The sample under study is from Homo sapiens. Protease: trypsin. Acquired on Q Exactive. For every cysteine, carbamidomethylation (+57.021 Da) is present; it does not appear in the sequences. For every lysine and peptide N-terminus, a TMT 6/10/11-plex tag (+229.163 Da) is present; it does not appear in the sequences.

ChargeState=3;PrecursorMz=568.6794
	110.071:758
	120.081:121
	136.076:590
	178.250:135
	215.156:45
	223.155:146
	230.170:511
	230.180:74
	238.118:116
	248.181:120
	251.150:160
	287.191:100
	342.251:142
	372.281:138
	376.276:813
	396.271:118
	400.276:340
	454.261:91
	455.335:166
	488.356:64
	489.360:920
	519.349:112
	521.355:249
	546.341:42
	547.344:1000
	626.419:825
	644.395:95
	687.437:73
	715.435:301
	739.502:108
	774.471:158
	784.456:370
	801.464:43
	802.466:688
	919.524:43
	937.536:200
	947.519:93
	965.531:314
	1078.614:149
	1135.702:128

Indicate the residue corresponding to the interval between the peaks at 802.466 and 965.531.
The two peaks differ by 163.065; this matches tyrosine (Y), residue mass 163.063.

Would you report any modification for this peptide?
No, nothing to report.

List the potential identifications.
GIFPASYIHLK [99%]

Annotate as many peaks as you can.
376.276 (y1) | 489.360 (y2) | 626.419 (y3) | 739.502 (y4) | 287.191 (b1) | 400.276 (b2) | 547.344 (b3) | 644.395 (b4) | 715.435 (b5) | 802.466 (b6) | 965.531 (b7) | 1078.614 (b8) | 784.456 (b6-H2O) | 947.519 (b7-H2O) | 372.281 (a2) | 519.349 (a3) | 687.437 (a5) | 774.471 (a6) | 937.536 (a7) | 223.155 (internal IH-CO) | 251.150 (internal IH) | 110.071 (imm(H)) | 120.081 (imm(F)) | 136.076 (imm(Y)) | 230.170 (tag ion)

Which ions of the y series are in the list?
y1, y2, y3 and y4.

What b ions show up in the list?
b1, b2, b3, b4, b5, b6, b7 and b8.

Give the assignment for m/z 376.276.
The ion observed at m/z 376.276 is y1. It represents the last residue (K), charge 1+.

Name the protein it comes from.
Dedicator of cytokinesis protein 1 (DOCK1, Q14185), residues 58 to 68.